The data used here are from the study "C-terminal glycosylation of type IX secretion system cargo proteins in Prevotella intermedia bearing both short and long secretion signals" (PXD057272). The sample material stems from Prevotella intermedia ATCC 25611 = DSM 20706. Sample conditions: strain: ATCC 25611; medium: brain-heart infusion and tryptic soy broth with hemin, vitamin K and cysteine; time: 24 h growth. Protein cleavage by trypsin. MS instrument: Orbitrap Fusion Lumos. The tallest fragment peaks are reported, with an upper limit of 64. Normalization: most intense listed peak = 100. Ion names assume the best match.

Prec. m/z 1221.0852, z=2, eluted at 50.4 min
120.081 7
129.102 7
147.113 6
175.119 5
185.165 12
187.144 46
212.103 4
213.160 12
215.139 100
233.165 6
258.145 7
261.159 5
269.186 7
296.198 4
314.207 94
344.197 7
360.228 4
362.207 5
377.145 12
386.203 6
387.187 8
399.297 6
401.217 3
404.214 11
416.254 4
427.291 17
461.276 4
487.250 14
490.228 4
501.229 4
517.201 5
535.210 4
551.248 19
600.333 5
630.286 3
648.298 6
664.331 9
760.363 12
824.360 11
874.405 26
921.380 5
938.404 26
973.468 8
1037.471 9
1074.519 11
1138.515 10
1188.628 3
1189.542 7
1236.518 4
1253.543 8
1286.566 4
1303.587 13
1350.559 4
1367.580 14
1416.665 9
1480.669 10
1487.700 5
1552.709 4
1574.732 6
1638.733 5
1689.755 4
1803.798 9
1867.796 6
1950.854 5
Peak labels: 147.11: y1; 404.21: y3; 551.25: y4; 664.33: y5; 824.36: y6; 938.40: y7; 1037.47: y8; 1138.52: y9; 1253.54: y10; 1367.58: y11; 1480.67: y12; 1638.73: y14; 1867.80: y17; 215.14: b2; 314.21: b3; 427.29: b4; 1188.63: b12; 129.10: y1-H2O; 258.15: y2-H2O; 386.20: y3-H2O; 387.19: y3-NH3; 487.25: y4-CH4SO; 600.33: y5-CH4SO; 760.36: y6-CH4SO; 874.41: y7-CH4SO; 921.38: y7-NH3; 973.47: y8-CH4SO; 1074.52: y9-CH4SO; 1189.54: y10-CH4SO; 1236.52: y10-NH3; 1303.59: y11-CH4SO; 1350.56: y11-NH3; 1416.67: y12-CH4SO; 1574.73: y14-CH4SO; 296.20: b3-H2O; 187.14: a2; 399.30: a4; 185.17: internal IV-CO; 213.16: internal IV; 233.17: internal IF-CO; 261.16: internal IF; 360.23: internal VIF; 377.15: internal FGGD; 120.08: immonium F
Putative IDs:
  TIVIFGGDSALNDTVNC(cam)LM(ox)QEK | 99%
Mods: carbamidomethylation on C17 and oxidation on M19 | Molecular formula: C103H169N27O37S2 | Monoisotopic mass: 2440.1614 Da | Precursor error: -2.3 ppm | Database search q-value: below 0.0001 | Measured neutral mass: 2440.156 Da | Stretches of unproven order: T1-I2, G6-D8, S9-A10, Q20-E21